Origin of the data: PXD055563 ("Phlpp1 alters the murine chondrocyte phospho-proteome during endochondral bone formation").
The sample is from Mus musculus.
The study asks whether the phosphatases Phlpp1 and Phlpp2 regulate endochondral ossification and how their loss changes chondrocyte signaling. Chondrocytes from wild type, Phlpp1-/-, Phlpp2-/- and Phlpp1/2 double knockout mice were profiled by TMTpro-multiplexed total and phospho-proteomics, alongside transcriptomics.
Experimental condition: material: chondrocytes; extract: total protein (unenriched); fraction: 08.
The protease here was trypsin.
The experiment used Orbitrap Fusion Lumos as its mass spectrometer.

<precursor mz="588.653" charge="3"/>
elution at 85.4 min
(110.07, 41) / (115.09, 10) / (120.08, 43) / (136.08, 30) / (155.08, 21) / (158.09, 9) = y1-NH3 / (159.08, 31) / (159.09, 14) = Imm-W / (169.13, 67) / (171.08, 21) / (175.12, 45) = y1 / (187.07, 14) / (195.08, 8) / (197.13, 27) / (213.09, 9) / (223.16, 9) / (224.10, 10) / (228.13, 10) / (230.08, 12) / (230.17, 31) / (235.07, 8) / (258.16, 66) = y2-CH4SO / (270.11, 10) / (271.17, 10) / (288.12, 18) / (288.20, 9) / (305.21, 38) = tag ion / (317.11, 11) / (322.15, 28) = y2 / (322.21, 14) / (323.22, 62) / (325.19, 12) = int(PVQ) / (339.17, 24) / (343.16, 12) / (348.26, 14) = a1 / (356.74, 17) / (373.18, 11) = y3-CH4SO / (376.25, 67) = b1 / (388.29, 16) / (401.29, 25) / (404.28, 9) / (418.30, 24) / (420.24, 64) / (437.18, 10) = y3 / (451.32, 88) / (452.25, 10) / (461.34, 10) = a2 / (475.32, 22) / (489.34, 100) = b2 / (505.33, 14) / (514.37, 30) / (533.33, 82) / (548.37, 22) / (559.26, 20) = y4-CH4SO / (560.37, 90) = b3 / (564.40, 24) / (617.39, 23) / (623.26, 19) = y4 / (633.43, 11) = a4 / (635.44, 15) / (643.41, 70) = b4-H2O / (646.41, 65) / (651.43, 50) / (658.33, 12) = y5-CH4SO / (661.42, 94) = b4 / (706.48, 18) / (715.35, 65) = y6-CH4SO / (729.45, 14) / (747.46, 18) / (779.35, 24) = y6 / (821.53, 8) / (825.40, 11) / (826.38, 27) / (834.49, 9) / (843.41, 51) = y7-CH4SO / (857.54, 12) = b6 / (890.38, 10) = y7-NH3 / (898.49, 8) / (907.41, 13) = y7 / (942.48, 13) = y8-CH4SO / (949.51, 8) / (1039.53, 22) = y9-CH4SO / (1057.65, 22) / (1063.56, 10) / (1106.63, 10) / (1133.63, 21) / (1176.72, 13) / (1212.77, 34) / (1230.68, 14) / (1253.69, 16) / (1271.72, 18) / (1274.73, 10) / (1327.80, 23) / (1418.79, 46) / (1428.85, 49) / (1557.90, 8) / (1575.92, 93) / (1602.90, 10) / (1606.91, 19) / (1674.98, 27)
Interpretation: (+304.21)-AIATPVQGVWDM(+15.99)R (confidence 99%)
Mods: a TMTpro tag on the N-terminus and oxidation on M12; Monoisotopic mass: 1762.9361 Da; Bonds covered: 10 of 12; Precursor neutral mass: 1762.937 Da